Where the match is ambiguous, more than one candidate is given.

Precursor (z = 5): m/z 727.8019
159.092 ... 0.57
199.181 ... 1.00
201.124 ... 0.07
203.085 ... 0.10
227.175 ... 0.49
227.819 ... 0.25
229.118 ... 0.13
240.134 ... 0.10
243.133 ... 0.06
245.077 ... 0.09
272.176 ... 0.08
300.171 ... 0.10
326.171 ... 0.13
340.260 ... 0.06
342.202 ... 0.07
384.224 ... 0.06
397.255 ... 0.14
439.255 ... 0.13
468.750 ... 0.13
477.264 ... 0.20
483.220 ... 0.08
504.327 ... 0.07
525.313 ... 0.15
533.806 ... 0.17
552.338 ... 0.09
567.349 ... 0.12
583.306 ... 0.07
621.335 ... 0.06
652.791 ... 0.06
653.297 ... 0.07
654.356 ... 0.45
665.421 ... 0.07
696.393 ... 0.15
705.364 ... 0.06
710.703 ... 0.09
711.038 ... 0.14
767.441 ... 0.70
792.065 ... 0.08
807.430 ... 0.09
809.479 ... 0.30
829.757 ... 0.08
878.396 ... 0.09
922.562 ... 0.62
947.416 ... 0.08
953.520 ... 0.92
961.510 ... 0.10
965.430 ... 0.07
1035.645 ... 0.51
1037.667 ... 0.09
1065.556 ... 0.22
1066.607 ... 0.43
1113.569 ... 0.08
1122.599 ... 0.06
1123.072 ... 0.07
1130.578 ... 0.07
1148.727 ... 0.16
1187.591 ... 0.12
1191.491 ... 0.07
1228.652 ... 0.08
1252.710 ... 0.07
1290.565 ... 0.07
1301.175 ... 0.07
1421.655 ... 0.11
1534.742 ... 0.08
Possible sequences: {"LLLEKPDLLLLDEPTNHLDAESVLWLEQHLK": 0.99}
PTMs: none
Formula: C167H268N40O50
Error: +2.0 ppm
Matched intensity: 78%
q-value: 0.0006
Observed mass: 3633.973 Da
Peak labels:
mz,ion
199.181,a2
953.520,y7
767.441,y6
922.562,b8
159.092,immonium W
1035.645,b9
227.175,b2
654.356,y5
1066.607,y8
809.479,b7
1065.556,y18++
477.264,y7++
533.806,y8++
1148.727,b10
525.313,y4
711.038,y18+++ isotope
397.255,y3
326.171,int PDL
439.255,int PDLL
468.750,y7-NH3++
229.118,int DL
1187.591,y20++
300.171,int LW
552.338,int PDLLL
710.703,y18+++
245.077,int DE
792.065,y20+++
829.757,y21+++
272.176,int LW-CO
201.124,int DL-CO
665.421,int PDLLLL
1252.710,y10
342.202,int DLL
243.133,int LE
340.260,b3
384.224,y6++

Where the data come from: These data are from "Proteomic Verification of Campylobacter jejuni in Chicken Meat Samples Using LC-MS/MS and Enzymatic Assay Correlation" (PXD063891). Experimental condition: material: bacterial colonies isolated from retail chicken meat; medium: selective agar, microaerobic, 37 °C; extract: whole-cell lysate, in-gel trypsin digest. Proteolysis: trypsin. The instrument used was Orbitrap Exploris 240.